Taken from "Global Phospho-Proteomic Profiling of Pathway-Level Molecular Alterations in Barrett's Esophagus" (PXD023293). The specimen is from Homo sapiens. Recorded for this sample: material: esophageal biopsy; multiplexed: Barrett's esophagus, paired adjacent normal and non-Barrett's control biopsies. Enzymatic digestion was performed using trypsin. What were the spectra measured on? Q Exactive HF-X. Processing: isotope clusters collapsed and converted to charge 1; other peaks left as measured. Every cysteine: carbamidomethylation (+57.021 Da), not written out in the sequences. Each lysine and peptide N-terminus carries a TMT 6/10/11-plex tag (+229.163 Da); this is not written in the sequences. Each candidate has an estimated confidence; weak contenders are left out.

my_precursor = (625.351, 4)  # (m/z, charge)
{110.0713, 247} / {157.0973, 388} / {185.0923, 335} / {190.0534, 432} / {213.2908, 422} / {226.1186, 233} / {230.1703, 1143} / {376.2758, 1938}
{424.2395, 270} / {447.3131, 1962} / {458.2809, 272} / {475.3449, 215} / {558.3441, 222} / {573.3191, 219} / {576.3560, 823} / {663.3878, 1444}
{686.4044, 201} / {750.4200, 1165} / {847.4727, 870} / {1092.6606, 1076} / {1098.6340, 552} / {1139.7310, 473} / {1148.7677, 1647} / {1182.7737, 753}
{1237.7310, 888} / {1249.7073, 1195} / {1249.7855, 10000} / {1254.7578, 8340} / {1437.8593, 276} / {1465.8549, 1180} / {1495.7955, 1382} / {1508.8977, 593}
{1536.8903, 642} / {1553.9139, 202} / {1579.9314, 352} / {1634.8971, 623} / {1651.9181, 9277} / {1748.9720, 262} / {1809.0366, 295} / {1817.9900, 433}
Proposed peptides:
- LGKRPEDPNADPSSEAK [firm]
Elemental formula: C99[13C]12H183N26[15N]3O35 | Calculated mass: 2497.3745 Da | Bond coverage: 10 of 16 | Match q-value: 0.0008 | Source protein: Melanophilin (MLPH, Q9BV36) | Protein positions: 523-539 | Neutral mass: 2497.375 Da | Order not shown by the fragments: L1-E6, P8-N9
Fragment annotation: 157.10 PS-CO internal; 185.09 PS internal; 230.17 tag ion; 376.28 y1+; 424.24 y6++; 447.31 y2+; 558.34 y3-H2O+; 576.36 y3+; 663.39 y4+; 750.42 y5+; 847.47 y6+; 1139.73 b6+; 1237.73 b7-NH3+; 1254.76 b7+; 1437.86 a9+; 1465.85 b9+; 1508.90 a10+; 1536.89 b10+; 1634.90 b11-NH3+; 1651.92 b11+; 1748.97 b12+; 1817.99 b13-H2O+